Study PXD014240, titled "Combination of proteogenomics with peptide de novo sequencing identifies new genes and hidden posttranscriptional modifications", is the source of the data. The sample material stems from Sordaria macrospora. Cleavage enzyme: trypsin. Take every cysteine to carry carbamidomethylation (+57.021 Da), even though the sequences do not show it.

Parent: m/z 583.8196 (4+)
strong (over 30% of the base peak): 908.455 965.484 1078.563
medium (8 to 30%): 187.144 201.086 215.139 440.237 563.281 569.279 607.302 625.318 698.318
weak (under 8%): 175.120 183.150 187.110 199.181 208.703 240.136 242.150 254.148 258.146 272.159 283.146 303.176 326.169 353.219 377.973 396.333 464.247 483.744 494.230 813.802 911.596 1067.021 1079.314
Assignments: 175.12 is y1 +R | 303.18 is y2 +Q | 440.24 is y3 +H | 569.28 is y4 +E | 698.32 is y5 +E | 908.46 is y7 +PI | 965.48 is y8 +G | 1078.56 is y9 +L | 201.09 is b2 +(+42.01)-AS | 625.32 is b6-H2O | 272.16 is a3 | 187.11 is SV internal | 187.14 is TL-CO internal | 215.14 is TL internal | 240.14 is GVT-H2O internal | 242.15 is LQ internal | 258.15 is GVT internal
Interpretation: (+42.01)-ASVETLLQGVTILGPIEEHQR
Confidence: high, 90%
PTMs: acetylation on the N-terminus | Formula: C102H170N28O34 | Theoretical neutral mass: 2331.2434 Da | Bonds covered: 9 of 20 | Source protein: Malate synthase (SMACR_05223, A0A8S8ZTF3) | Neutral mass: 2331.249 Da | Residues the ladder does not order: A1-S2, V3-I12, P15-I16